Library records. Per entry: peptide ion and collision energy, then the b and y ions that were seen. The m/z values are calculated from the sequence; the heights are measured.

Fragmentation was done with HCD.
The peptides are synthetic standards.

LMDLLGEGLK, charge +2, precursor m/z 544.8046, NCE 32
147.113 / 8.8 [y1]
245.132 / 20.6 [b2]
260.197 / 2.3 [y2]
308.687 / 0.1 [y6^2+]
317.218 / 20.7 [y3]
360.159 / 39.0 [b3]
365.229 / 0.7 [y7^2+]
446.261 / 6.7 [y4]
473.243 / 5.1 [b4]
503.282 / 40.1 [y5]
616.366 / 34.4 [y6]
643.348 / 0.1 [b6]
729.451 / 22.9 [y7]
829.412 / 0.6 [b8]
844.477 / 100.0 [y8]
975.518 / 34.4 [y9]

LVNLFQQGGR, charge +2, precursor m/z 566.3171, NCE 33
175.119 / 6.0 [y1]
213.160 / 22.9 [b2]
232.140 / 1.6 [y2]
273.143 / 0.7 [y5^2+]
289.162 / 10.0 [y3]
327.203 / 31.6 [b3]
346.677 / 1.0 [y6^2+]
403.219 / 1.2 [y7^2+]
417.220 / 13.1 [y4]
440.287 / 4.2 [b4]
545.279 / 26.8 [y5]
692.347 / 75.4 [y6]
805.432 / 27.1 [y7]
919.474 / 100.0 [y8]
1018.543 / 8.3 [y9]

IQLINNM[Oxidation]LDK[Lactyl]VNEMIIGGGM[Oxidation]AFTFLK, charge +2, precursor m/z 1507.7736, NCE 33
147.113 / 9.0 [y1]
242.150 / 100.0 [b2]
260.197 / 11.5 [y2]
355.234 / 56.6 [b3]
407.265 / 16.6 [y3]
468.318 / 3.8 [b4]
508.313 / 33.6 [y4]
655.381 / 19.4 [y5]
726.419 / 15.6 [y6]
843.439 / 8.1 [b7]
930.475 / 6.3 [y8]
987.497 / 10.7 [y9]
1044.518 / 46.5 [y10]
1071.550 / 6.1 [b9]
1157.602 / 26.8 [y11]
1270.686 / 9.6 [y12]
1271.666 / 6.3 [b10]
1401.727 / 6.5 [y13]
1644.812 / 7.6 [y15]
1743.881 / 4.3 [y16]

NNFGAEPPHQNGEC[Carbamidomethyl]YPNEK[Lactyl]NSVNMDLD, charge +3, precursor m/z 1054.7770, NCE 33
229.093 / 100.0 [b2]
247.129 / 39.7 [y2]
376.162 / 42.4 [b3]
433.183 / 9.7 [b4]
504.220 / 12.4 [b5]
607.239 / 6.7 [y5]
633.263 / 16.1 [b6]
724.322 / 15.3 [y12^2+]
964.427 / 12.9 [b9]
1206.529 / 9.4 [b11]

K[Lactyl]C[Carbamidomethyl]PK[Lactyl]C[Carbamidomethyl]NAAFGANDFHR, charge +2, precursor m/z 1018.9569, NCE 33
175.119 / 100.0 [y1]
312.178 / 9.8 [y2]
459.246 / 31.6 [y3]
688.316 / 9.7 [y5]
816.375 / 42.4 [y7]
963.443 / 35.8 [y8]
1034.480 / 35.2 [y9]
1105.517 / 22.2 [y10]
1219.560 / 35.6 [y11]

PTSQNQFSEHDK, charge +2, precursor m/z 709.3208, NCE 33
147.113 / 100.0 [y1]
199.108 / 23.8 [b2]
262.140 / 19.5 [y2]
399.199 / 11.9 [y3]
528.241 / 14.7 [y4]
1004.443 / 33.3 [y8]
1320.582 / 13.5 [y11]

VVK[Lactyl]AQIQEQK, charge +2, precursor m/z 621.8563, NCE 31
147.113 / 16.8 [y1]
199.144 / 30.8 [b2]
275.171 / 15.1 [y2]
387.211 / 4.2 [y6^2+]
399.260 / 39.5 [b3]
404.214 / 15.6 [y3]
470.297 / 8.1 [b4]
522.788 / 35.8 [y8^2+]
532.273 / 25.8 [y4]
572.322 / 13.4 [y9^2+]
598.356 / 3.3 [b5]
645.357 / 31.2 [y5]
711.440 / 2.8 [b6]
773.415 / 35.2 [y6]
839.499 / 1.2 [b7]
844.452 / 100.0 [y7]
968.541 / 0.7 [b8]
1044.568 / 68.8 [y8]
1096.600 / 0.3 [b9]
1143.637 / 2.3 [y9]

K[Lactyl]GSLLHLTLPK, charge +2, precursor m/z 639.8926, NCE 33
147.113 / 100.0 [y1]
244.166 / 4.8 [y2]
258.145 / 17.7 [b2]
458.261 / 6.9 [b4]
571.345 / 7.3 [b5]
708.404 / 43.8 [b6]
821.488 / 36.0 [b7]
922.536 / 10.0 [b8]
1035.620 / 8.1 [b9]

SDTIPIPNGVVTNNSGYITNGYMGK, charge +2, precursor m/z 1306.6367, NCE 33
147.113 / 15.8 [y1]
203.066 / 28.9 [b2]
204.134 / 33.1 [y2]
304.114 / 100.0 [b3]
335.175 / 41.9 [y3]
417.198 / 24.6 [b4]
514.251 / 34.5 [b5]
555.260 / 29.2 [y5]
669.302 / 38.5 [y6]
770.350 / 79.3 [y7]
883.434 / 50.0 [y8]
993.473 / 78.7 [y19^2+]
1046.498 / 17.1 [y9]
1103.519 / 48.1 [y10]
1190.551 / 54.7 [y11]
1304.594 / 20.0 [y12]
1418.637 / 54.3 [y13]
1519.685 / 82.6 [y14]
1618.753 / 40.9 [y15]
1985.939 / 61.9 [y19]

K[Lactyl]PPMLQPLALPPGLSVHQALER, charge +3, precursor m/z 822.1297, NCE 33
175.119 / 13.9 [y1]
298.176 / 32.7 [b2]
377.204 / 2.1 [y6^2+]
384.210 / 6.5 [b6^2+]
395.229 / 4.8 [b3]
432.736 / 8.2 [b7^2+]
488.283 / 4.5 [y4]
489.278 / 6.6 [b8^2+]
524.797 / 3.2 [b9^2+]
526.269 / 6.5 [b4]
555.307 / 2.8 [y10^2+]
603.833 / 18.0 [y11^2+]
616.341 / 6.5 [y5]
639.353 / 9.1 [b5]
652.359 / 100.0 [y12^2+]
753.400 / 9.9 [y6]
767.412 / 39.6 [b6]
849.489 / 3.4 [y16^2+]
852.469 / 2.8 [y7]
939.501 / 7.9 [y8]
977.549 / 3.1 [b8]
1048.586 / 12.8 [b9]
1109.606 / 8.3 [y10]
1161.670 / 10.3 [b10]
1206.659 / 34.4 [y11]
1303.712 / 74.3 [y12]
1416.796 / 5.2 [y13]
1487.833 / 2.7 [y14]
1697.970 / 4.3 [y16]

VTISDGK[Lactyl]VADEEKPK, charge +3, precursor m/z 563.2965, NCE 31
147.113 / 18.8 [y1]
201.123 / 100.0 [b2]
244.166 / 61.8 [y2]
314.207 / 2.4 [b3]
372.261 / 11.0 [y3]
408.709 / 7.2 [y7^2+]
458.243 / 5.4 [y8^2+]
501.303 / 11.4 [y4]
516.266 / 6.5 [b5]
558.301 / 12.3 [y9^2+]
573.288 / 22.9 [b6]
586.812 / 45.2 [y10^2+]
630.346 / 39.9 [y5]
644.325 / 30.4 [y11^2+]
687.841 / 78.5 [y12^2+]
744.383 / 56.3 [y13^2+]
745.373 / 49.3 [y6]
773.404 / 7.8 [b7]
794.907 / 27.0 [y14^2+]
816.410 / 70.8 [y7]
872.472 / 1.5 [b8]
915.478 / 68.3 [y8]
1115.594 / 0.7 [y9]
1172.616 / 4.1 [y10]
1287.643 / 6.3 [y11]
1374.675 / 8.4 [y12]